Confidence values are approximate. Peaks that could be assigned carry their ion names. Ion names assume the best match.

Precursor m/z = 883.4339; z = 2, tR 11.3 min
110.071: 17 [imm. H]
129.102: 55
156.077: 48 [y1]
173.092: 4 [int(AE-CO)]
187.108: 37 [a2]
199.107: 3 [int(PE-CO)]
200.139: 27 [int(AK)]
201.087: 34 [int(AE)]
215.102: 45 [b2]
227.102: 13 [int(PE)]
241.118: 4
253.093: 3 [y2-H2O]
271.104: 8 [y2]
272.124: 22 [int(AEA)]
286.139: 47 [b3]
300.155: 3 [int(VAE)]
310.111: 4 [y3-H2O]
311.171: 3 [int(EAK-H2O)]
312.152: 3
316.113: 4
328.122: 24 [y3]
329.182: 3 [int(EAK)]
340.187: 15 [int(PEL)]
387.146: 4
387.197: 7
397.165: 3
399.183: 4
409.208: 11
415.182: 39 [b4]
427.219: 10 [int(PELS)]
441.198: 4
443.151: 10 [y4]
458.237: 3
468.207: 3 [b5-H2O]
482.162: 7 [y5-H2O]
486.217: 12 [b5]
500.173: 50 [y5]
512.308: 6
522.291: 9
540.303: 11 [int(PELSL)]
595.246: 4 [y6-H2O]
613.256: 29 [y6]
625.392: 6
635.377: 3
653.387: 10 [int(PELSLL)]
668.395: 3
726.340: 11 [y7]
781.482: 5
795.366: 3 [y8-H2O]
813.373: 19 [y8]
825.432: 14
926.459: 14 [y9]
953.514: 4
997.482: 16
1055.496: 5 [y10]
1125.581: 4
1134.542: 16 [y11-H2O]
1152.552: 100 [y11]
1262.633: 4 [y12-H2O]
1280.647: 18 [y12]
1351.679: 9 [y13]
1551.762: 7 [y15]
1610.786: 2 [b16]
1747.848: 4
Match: DVAEAKPELSLLGDGDH (prob. 0.99)
Modified residues: none; Monoisotopic mass: 1764.8530 Da; Precursor error: +0.1 ppm; Bond coverage: 15 of 16; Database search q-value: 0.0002; Precursor neutral mass: 1764.853 Da

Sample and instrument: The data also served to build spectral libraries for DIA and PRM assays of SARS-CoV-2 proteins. The sample was digested using trypsin. Instrument for these spectra: Orbitrap Fusion Lumos.